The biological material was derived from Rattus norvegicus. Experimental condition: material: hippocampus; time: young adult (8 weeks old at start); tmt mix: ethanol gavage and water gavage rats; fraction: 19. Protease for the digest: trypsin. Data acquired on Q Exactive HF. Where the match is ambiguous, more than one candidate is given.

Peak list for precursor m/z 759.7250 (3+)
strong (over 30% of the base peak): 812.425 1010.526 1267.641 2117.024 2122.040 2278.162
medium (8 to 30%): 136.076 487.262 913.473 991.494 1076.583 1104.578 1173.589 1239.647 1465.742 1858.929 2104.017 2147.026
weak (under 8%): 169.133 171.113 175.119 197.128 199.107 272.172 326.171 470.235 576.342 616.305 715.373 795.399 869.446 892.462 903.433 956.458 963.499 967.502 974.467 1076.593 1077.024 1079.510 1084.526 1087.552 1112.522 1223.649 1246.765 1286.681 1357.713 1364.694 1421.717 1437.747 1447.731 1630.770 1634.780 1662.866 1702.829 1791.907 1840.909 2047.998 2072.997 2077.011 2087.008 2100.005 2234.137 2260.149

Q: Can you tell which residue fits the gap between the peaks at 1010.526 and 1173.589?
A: The difference is 163.063, which corresponds to tyrosine (Y), residue mass 163.063.

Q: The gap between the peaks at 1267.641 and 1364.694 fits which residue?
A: Peak-to-peak difference 97.053; matches proline (P), residue mass 97.053.

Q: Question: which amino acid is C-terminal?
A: Arginine [R].

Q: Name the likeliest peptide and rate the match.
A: (+304.21)-DRPC(+57.02)SAIYPTPVEPSQR (0.99)

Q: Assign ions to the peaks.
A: Imm-Y (136.08) | internal-PV-CO (169.13) | internal-PT-CO (171.11) | y1 (175.12) | internal-PV (197.13) | internal-PT (199.11) | internal-PVE (326.17) | y4-NH3 (470.24) | y4 (487.26) | b2 (576.34) | y5 (616.31) | y6 (715.37) | y7-NH3 (795.40) | y7 (812.43) | b5-NH3 (903.43) | y8 (913.47) | a6 (963.50) | b6-NH3 (974.47) | b6 (991.49) | y9 (1010.53) | a7 (1076.58) | b7-NH3 (1087.55) | b7 (1104.58) | y10 (1173.59) | a8 (1239.65) | b8 (1267.64) | y11 (1286.68) | y12 (1357.71) | b9 (1364.69) | a10 (1437.75) | b10-H2O (1447.73) | b10 (1465.74) | y16-NH3 (1840.91)